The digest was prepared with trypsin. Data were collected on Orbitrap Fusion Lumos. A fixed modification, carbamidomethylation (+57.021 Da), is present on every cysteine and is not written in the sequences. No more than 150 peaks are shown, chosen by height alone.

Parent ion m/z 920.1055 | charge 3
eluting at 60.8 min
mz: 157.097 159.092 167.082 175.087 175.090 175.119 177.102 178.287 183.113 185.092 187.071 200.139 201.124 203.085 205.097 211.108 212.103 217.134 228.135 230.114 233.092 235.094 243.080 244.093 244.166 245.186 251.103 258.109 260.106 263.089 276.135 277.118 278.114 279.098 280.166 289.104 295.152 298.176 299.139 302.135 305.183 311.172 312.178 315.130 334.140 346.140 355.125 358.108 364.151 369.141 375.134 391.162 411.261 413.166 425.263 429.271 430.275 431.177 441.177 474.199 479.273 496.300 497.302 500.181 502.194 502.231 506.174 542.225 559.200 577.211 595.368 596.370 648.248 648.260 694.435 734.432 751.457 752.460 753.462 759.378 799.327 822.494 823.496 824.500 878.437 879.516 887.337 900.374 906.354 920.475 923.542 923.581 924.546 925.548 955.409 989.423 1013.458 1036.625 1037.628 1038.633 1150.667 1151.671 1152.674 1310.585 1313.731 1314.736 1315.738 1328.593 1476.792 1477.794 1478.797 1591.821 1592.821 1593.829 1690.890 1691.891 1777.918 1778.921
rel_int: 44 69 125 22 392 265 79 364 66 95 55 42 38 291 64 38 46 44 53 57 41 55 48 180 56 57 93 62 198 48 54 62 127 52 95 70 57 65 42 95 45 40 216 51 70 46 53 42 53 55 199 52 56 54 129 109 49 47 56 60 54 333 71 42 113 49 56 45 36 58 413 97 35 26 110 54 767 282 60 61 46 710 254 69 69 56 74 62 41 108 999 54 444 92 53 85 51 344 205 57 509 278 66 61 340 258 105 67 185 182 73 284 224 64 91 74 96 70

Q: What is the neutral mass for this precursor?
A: Result 2757.295 Da; calc: (m/z − 1.00728) × 3.

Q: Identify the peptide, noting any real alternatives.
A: AMMQDAGFESVDYYNLTAGVVALHR - 99%

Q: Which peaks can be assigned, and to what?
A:
mz,ion
175.12,y_1
312.18,y_2
425.26,y_3
496.30,y_4
595.37,y_5
694.44,y_6
751.46,y_7
822.49,y_8
923.54,y_9
1036.63,y_10
1150.67,y_11
1313.73,y_12
1476.79,y_13
1591.82,y_14
1690.89,y_15
1777.92,y_16
203.09,b_2
577.21,b_5
648.25,b_6
295.15,y_2-NH3
479.27,y_4-NH3
734.43,y_7-NH3
559.20,b_5-H2O
175.09,a_2
157.10,int. GV
177.10,int. GF-CO
187.07,int. DA
200.14,int. NL-CO
205.10,int. GF
212.10,int. TAG-H2O
228.14,int. NL
230.11,int. TAG
235.09,int. MM-CO
244.09,int. QD
251.10,int. DY-CO
260.11,int. MQ
263.09,int. MM
276.14,int. AGF
277.12,int. FE
278.11,int. YN
279.10,int. DY
302.14,int. SVD
315.13,int. QDA
334.14,int. GFE
346.14,int. FES-H2O
364.15,int. FES
375.13,int. MQD
391.16,int. DAGF
431.18,int. ESVD
441.18,int. YYN
506.17,int. MMQD
497.30,y_4 iso1
596.37,y_5 iso1
752.46,y_7 iso1
753.46,y_7 iso2
823.50,y_8 iso1
824.50,y_8 iso2
924.55,y_9 iso1
925.55,y_9 iso2
1037.63,y_10 iso1
1038.63,y_10 iso2
1151.67,y_11 iso1
1152.67,y_11 iso2
1314.74,y_12 iso1
1315.74,y_12 iso2
1477.79,y_13 iso1
1478.80,y_13 iso2
1592.82,y_14 iso1
1593.83,y_14 iso2
1691.89,y_15 iso1
1778.92,y_16 iso1

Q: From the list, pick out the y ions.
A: y1, y2, y3, y4, y5, y6, y7, y8, y9, y10, y11, y12, y13, y14, y15 and y16.

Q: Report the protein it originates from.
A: Ubiquinone/menaquinone biosynthesis C-methyltransferase UbiE (ubiE, P0A888), residues 223 to 247.

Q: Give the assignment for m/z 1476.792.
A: m/z 1476.792 is assigned as y_13, that is, the last 13 residues (YYNLTAGVVALHR), charge 1+.